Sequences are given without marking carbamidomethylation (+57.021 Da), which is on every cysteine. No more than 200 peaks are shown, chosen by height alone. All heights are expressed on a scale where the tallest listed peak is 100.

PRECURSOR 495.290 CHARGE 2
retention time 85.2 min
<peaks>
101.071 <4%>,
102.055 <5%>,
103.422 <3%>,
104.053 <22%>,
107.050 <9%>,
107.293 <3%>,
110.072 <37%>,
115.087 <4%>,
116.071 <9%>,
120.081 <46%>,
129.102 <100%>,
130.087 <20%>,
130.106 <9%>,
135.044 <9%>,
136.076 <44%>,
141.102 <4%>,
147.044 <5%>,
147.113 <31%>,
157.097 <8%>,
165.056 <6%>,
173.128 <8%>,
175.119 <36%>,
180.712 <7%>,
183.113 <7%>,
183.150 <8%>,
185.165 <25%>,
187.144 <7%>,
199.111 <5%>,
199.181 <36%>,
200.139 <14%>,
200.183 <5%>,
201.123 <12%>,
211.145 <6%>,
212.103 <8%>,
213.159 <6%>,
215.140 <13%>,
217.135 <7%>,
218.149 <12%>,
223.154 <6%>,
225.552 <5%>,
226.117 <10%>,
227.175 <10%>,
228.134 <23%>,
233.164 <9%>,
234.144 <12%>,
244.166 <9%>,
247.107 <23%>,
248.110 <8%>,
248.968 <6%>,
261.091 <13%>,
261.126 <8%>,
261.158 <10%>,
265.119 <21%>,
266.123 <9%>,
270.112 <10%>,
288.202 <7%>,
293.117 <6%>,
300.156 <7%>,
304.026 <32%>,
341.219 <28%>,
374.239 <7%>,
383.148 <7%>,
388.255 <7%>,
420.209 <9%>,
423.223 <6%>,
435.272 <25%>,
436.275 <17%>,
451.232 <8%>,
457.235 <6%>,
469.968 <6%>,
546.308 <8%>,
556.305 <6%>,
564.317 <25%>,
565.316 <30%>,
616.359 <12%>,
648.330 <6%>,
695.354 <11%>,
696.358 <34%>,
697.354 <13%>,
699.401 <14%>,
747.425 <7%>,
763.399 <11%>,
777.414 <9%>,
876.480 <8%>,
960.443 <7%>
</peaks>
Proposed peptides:
1. ILM(ox)IELNK	0.90
Formula: C44H80N10O13S
Bond coverage: 6 of 7
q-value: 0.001
Source protein: 2-oxoglutarate-acceptor oxidoreductase subunit (oorA, A0AAI8MNW6)
Stretches of unproven order: I4-E5
Marked peaks: immonium E (102.055); immonium M (104.053); y1-H2O+ (129.102); y1-NH3+ (130.087); y1-H2O+ isotope (130.106); y1+ (147.113); a2+ (199.181); a2+ isotope (200.183); b2+ (227.175); y2+ (261.158); y3+ (374.239); y5+ (616.359); y6-CH4SO+ (699.401); y6+ (763.399); y7+ (876.480)

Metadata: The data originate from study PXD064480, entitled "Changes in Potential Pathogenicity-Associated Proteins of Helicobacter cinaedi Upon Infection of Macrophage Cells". Sample origin: Helicobacter cinaedi CCUG 18818 = ATCC BAA-847. Sample conditions: strain: ATCC BAA-847. Enzymatic digestion was performed using trypsin. Measured on Q Exactive HF.